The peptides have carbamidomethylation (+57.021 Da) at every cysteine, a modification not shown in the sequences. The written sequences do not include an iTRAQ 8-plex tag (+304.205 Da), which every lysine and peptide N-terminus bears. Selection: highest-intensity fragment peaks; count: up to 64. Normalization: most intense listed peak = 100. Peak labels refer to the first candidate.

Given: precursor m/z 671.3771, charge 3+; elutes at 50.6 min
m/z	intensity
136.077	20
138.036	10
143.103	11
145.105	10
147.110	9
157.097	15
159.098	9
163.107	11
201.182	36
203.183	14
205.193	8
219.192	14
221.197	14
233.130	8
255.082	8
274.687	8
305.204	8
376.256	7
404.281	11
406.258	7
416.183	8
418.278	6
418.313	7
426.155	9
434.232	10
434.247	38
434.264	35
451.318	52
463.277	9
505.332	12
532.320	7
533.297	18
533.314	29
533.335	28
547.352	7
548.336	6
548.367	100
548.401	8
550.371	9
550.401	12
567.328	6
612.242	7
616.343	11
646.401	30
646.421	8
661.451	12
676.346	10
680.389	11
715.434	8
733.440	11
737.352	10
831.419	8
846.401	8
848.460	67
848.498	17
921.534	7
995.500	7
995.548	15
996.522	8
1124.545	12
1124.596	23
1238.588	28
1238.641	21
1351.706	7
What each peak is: 274.69: y2 2+ | 406.26: a1 | 434.25: b1 | 451.32: y1 | 505.33: a2 | 533.31: b2 | 548.37: y2 | 646.40: b3 | 661.45: y3 | 715.43: b4-H2O | 733.44: b4 | 848.46: b5 | 995.55: b6 | 1124.60: b7 | 1238.64: b8 | 1351.71: b9
Matches:
1. EVLSDFENLLPK: 0.99
Modified residues: only the fixed ones; Chemical formula: C78[13C]14H150N20[15N]2O27; Theoretical neutral mass: 2011.1451 Da

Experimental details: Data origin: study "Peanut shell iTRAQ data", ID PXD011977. The sample was taken from Arachis hypogaea. The digesting enzyme was trypsin. Which instrument? TripleTOF 5600.